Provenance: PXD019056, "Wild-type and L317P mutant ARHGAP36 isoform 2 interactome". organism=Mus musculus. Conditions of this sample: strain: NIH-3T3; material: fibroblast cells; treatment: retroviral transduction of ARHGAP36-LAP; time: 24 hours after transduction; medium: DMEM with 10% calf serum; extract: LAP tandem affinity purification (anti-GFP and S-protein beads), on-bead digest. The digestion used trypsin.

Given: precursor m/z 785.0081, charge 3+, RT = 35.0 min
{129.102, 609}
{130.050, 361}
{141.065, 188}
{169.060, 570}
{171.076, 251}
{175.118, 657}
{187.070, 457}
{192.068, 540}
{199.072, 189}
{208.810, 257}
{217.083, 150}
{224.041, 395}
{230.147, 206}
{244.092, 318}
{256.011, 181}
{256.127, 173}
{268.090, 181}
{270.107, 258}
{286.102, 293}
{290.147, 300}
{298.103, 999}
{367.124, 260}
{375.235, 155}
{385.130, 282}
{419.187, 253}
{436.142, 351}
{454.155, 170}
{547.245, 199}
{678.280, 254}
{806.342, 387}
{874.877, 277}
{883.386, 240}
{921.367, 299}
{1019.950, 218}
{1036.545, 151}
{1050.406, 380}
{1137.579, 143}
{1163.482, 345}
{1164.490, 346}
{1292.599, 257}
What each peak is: 175.118 = y1, 290.147 = y2, 419.187 = y3, 547.245 = y4, 678.280 = y5, 806.342 = y6, 921.367 = y7, 1050.406 = y8, 187.070 = b2, 169.060 = b2-H2O, 298.103 = b3-H2O, 385.130 = b4-H2O, 199.072 = internal-ES-H2O, 217.083 = internal-ES, 230.147 = internal-TK, 244.092 = internal-EN
Putative IDs:
* EGESSVENETKLEDQMQEDR | high, 99%
Modifications: none | Chemical formula: C92H149N27O43S | Monoisotopic mass: 2352.0023 Da | Mass error: +0.1 ppm | Intensity explained: 47% | Bond coverage: 9 of 19 | Source protein: Caveolae-associated protein 2 (Cavin2, Q63918) | Residues: 304-323 | Residues whose order the peaks leave open: E1-G2, E3-L12